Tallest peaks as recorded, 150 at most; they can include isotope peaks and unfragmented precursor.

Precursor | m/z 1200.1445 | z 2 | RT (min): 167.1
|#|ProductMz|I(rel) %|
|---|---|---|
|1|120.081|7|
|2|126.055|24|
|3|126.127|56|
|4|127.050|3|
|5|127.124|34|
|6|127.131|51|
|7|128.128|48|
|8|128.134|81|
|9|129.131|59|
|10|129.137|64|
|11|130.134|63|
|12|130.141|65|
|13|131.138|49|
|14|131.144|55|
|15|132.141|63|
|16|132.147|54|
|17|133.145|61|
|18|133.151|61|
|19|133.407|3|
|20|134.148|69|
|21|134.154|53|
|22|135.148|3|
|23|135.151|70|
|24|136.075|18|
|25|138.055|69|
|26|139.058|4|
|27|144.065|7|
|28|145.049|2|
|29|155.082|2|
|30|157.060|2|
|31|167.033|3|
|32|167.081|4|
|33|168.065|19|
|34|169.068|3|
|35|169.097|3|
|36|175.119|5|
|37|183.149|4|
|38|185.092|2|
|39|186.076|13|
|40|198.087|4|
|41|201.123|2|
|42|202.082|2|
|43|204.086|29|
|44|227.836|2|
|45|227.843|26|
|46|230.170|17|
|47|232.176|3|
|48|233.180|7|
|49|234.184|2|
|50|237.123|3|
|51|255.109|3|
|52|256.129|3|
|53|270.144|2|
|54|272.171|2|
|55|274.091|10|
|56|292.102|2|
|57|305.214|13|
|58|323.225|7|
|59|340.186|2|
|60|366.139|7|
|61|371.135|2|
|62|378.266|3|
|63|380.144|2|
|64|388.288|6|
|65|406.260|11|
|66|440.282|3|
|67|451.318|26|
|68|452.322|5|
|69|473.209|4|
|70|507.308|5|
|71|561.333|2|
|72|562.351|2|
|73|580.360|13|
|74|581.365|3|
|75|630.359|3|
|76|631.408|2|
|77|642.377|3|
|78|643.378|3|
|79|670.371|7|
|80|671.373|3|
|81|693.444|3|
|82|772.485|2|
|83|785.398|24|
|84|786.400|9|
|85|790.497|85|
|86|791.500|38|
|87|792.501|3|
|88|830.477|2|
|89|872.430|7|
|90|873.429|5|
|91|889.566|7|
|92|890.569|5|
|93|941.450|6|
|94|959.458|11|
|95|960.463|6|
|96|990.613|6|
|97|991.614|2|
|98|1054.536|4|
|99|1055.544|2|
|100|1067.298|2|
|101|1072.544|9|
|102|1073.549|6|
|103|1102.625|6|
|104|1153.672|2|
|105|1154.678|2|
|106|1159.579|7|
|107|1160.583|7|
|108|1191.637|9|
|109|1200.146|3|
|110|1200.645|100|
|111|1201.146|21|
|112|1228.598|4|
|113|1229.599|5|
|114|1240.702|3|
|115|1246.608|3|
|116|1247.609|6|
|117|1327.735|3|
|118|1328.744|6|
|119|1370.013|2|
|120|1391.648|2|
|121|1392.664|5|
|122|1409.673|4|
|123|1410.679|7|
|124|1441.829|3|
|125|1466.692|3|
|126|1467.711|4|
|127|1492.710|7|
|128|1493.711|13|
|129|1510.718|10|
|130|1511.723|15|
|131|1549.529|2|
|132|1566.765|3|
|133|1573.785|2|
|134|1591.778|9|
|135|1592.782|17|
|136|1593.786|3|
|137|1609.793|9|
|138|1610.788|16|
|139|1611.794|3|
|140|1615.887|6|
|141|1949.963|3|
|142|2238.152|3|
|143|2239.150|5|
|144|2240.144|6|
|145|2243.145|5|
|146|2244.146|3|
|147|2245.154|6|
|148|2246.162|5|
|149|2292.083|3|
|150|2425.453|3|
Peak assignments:
451.32  y1
580.36  y2
693.44  y3
790.50  y4
889.57  y5
990.61  y6
1153.67  y7
1240.70  y8
1327.74  y9
406.26  b1
507.31  b2
670.37  b3
785.40  b4
872.43  b5
959.46  b6
1072.54  b7
1159.58  b8
1246.61  b9
1409.67  b10
1510.72  b11
1609.79  b12
562.35  y2-H2O
772.49  y4-H2O
941.45  b6-H2O
1054.54  b7-H2O
1228.60  b9-H2O
1391.65  b10-H2O
1492.71  b11-H2O
1591.78  b12-H2O
378.27  a1
642.38  a3
1191.64  p-NH3++
1200.15  p++
201.12  int(SL)
340.19  int(PLE)
380.14  int(TYD)
136.08  immonium Y
305.21  cleaved tag
126.13  tag reporter
127.12  tag reporter
127.13  tag reporter
128.13  tag reporter
128.13  tag reporter
129.13  tag reporter
129.14  tag reporter
130.13  tag reporter
130.14  tag reporter
131.14  tag reporter
131.14  tag reporter
132.14  tag reporter
132.15  tag reporter
133.15  tag reporter
133.15  tag reporter
134.15  tag reporter
134.15  tag reporter
135.15  tag reporter
135.15  tag reporter
452.32  y1 isotope
581.37  y2 isotope
643.38  a3 isotope
671.37  b3 isotope
786.40  b4 isotope
791.50  y4 isotope
792.50  y4 2nd isotope
873.43  b5 isotope
890.57  y5 isotope
960.46  b6 isotope
991.61  y6 isotope
1055.54  b7-H2O isotope
1073.55  b7 isotope
1154.68  y7 isotope
1160.58  b8 isotope
1229.60  b9-H2O isotope
1511.72  b11 isotope
1592.78  b12-H2O isotope
1593.79  b12-H2O 2nd isotope
1610.79  b12 isotope
1611.79  b12 2nd isotope
Sequences that fit: {"(tmtpro)-TTYDSSLSSYTVPLEK(tmtpro)": "very high, 99%"}
Modified residues: a TMTpro tag on the N-terminus and a TMTpro tag on K16 | Chemical formula: C95[13C]14H173N19[15N]4O36 | Calculated monoisotopic mass: 2398.2765 Da | Precursor mass error: -0.8 ppm | Share of listed intensity explained: 73% | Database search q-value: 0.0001 | Precursor neutral mass: 2398.274 Da | Residues whose order the peaks leave open: none

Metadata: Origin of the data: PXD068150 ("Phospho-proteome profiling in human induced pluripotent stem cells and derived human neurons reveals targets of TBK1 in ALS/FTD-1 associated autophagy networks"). Biological source: Homo sapiens. Sample conditions: method: TMTpro 18-plex, Orbitrap HCD MS2. Digestion: trypsin. How were the ions fragmented? By HCD.